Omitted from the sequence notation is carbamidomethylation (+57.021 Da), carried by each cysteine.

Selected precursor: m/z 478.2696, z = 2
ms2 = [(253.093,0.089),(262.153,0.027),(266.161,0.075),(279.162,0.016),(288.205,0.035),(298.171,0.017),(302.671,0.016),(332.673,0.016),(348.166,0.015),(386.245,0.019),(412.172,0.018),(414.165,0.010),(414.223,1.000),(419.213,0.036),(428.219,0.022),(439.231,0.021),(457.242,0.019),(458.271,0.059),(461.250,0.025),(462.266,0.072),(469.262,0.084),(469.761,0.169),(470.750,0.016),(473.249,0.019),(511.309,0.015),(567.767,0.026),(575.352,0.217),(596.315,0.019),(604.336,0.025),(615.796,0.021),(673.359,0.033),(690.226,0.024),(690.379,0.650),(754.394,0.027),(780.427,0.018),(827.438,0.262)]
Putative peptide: KHDLSSLR
Estimated probability: 99%
Molecular formula: C40H70N14O13
Precursor error: -0.0 ppm
Bond coverage: 5 of 7
Protein: Acetyl-coenzyme A synthetase (acsA, Q1D984)
Position in protein: 387-394
Protein's organism: Myxococcus xanthus
Measured neutral mass: 954.525 Da
Annotated peaks:
ion	m/z
int(HD)	253.093
b2+	266.161
y2+	288.205
y7++	414.223
y4+	462.266
parent-H2O++	469.262
parent-NH3++	469.761
y5+	575.352
y6-NH3+	673.359
y6+	690.379
y7+	827.438

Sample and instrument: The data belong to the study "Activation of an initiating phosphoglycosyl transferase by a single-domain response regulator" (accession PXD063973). The sample is from Myxococcus xanthus DK 1622. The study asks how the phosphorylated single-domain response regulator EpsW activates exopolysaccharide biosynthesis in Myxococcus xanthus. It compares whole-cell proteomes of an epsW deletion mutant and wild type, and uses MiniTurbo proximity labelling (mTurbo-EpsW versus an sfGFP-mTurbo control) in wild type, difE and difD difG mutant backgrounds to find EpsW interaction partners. The sample: strain: DK1622 background; material: cells. The protease here was trypsin. MS instrument: Orbitrap Exploris 480 | fragmentation: HCD.